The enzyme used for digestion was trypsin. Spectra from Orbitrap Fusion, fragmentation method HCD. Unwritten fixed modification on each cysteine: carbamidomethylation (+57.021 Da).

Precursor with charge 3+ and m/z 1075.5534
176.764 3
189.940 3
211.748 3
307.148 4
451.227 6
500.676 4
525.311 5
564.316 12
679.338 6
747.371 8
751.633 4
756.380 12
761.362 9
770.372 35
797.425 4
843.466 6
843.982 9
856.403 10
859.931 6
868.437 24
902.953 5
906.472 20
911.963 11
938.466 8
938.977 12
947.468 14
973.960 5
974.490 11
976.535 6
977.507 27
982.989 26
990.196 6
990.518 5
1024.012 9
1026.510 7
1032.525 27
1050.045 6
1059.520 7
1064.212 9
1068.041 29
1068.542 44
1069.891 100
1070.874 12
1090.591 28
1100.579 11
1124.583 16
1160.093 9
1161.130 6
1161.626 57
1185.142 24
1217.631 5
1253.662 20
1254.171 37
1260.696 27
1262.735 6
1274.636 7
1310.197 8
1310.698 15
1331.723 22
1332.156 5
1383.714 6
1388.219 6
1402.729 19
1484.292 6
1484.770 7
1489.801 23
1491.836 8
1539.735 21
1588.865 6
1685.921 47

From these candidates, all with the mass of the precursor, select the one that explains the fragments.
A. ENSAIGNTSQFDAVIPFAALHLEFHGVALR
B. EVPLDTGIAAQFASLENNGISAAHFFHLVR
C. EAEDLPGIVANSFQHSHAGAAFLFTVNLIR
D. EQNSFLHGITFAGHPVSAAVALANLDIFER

Answer: D

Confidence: very strong, 99%
Annotated peaks: precursor-17^3 1069.891 | y10 1161.626 | y16 1685.921 | b21^2 isotope 1068.542 | y24^2 isotope 1254.171 | b14^2 770.372 | b21^2 1068.041 | y9 1090.591 | b20^2 1032.525 | y11 1260.696 | y8 977.507 | b19^2 982.989 | y23^2 1185.142 | b16^2 868.437 | y14 1489.801 | y12 1331.723 | b14 1539.735 | y24^2 1253.662 | y7 906.472 | b22^2 1124.583 | y25^2 isotope 1310.698 | b18^2 947.468 | y4 564.316 | b17^2 911.963 | b19-17^2 974.490 | b7 856.403 | b14-18^2 761.362 | b23^2 1160.093 | b20-17^2 1024.012 | y25^2 1310.197 | b18-18^2 938.466 | b21-17^2 1059.520 | b9 1026.510 | b11 1274.636 | y3 451.227 | y15 1588.865 | b16-17^2 859.931 | y5 679.338 | y16^2 843.466 | y28^2 1484.292 | b17-18^2 902.953